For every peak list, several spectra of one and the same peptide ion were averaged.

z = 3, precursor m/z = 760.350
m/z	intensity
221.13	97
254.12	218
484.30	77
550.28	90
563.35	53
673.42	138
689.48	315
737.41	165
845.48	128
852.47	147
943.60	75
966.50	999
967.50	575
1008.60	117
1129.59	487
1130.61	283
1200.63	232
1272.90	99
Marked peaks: 254.12 b3-H2O | 550.28 b7-H2O | 689.48 y6 | 737.41 y14-H2O++ | 845.48 b10 | 852.47 y7 | 966.50 y9 | 967.50 y9 isotope | 1008.60 b11 | 1129.59 y10 | 1130.61 y10 isotope | 1200.63 y11
Putative peptide: VATAPGAGYGYAAYGGYQGAEER (highly likely)
Elemental formula: C101H143N27O34
Calculated mass: 2278.0291 Da
Share of listed intensity explained: 87%
Residues whose order the peaks leave open: V1-G10, Q18-R23

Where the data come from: Taxon: Zea mays. The technique used to fragment the peptides was HCD. Fragments were measured at unit resolution, so match them within 0.5 m/z.